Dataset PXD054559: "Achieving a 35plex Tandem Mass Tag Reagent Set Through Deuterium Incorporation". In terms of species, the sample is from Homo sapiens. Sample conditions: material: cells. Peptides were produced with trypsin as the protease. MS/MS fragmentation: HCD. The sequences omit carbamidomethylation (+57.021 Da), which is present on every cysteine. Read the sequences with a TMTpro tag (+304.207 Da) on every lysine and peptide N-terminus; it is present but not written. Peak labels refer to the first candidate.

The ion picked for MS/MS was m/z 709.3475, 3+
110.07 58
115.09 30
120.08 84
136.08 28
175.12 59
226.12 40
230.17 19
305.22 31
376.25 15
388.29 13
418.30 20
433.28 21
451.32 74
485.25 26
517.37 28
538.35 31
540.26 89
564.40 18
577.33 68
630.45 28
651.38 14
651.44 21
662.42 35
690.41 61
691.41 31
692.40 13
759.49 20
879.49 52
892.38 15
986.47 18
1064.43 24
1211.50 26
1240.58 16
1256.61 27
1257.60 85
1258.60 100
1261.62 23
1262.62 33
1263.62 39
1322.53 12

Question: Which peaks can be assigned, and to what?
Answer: {"120.08": "imm F", "136.08": "imm Y", "175.12": "y1", "305.22": "cleaved tag", "376.25": "b1", "485.25": "y3", "577.33": "b4", "662.42": "a5", "690.41": "b5", "892.38": "y6", "1064.43": "y8", "1211.50": "y9", "1322.53": "y10-NH3"}

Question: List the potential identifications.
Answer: ASGGLPQFGDEYDFYR
Confidence: 0.99

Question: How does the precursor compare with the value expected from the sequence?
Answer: Computed m/z 709.3432, giving +6.1 ppm error.

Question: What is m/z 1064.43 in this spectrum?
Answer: The annotation at m/z 1064.43 is y8, which stands for the last 8 residues (GDEYDFYR), charge 1+.

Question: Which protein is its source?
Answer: Exosome complex component 10 (EXOSC10, Q01780), residues 49 to 64.

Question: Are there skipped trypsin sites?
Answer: Count: 0.